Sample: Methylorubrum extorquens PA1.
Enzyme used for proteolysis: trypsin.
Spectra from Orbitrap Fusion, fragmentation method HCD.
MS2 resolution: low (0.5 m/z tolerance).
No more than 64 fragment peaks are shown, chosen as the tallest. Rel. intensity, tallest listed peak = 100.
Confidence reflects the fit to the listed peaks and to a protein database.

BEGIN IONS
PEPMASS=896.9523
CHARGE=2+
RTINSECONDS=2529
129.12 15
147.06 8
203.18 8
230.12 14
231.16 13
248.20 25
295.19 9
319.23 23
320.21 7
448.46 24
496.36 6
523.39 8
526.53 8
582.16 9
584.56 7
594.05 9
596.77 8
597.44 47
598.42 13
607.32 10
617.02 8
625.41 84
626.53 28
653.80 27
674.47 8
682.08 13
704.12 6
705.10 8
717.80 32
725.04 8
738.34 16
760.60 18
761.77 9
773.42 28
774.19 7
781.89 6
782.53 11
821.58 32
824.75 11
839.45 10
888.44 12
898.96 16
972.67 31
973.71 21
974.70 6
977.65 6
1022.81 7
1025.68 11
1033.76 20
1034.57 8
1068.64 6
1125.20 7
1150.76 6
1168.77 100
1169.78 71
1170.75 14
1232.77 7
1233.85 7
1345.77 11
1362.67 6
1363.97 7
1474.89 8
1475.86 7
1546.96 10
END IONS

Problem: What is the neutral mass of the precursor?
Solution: With 1.00728 as the proton mass, (m/z − 1.00728) × 2 = 1791.890 Da.

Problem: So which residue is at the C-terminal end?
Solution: That is lysine (K).

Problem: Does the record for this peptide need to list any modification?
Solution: No modifications to list.

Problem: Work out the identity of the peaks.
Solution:
147.06	y_1
248.20	y_2
319.23	y_3
448.46	y_4
760.60	y_8
972.67	y_10
1168.77	y_12
653.80	y_13^2+
1362.67	y_14
682.08	y_14^2+
717.80	y_15^2+
625.41	b_6
821.58	b_8
1033.76	b_10
1232.77	b_13
617.02	b_13^2+
1345.77	b_14
1474.89	b_15
129.12	y_1-H2O
1150.76	y_12-H2O
607.32	b_6-H2O
203.18	a_2
597.44	a_6
888.44	prec-H2O^2+
626.53	b_6 isotope
761.77	y_8 isotope
973.71	y_10 isotope
1034.57	b_10 isotope
1169.78	y_12 isotope
1475.86	b_15 isotope

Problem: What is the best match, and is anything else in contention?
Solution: {"MVEAGHPVPDAAGIEATK": "99%"}

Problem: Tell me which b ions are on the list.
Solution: b6, b8, b10, b13, b14 and b15.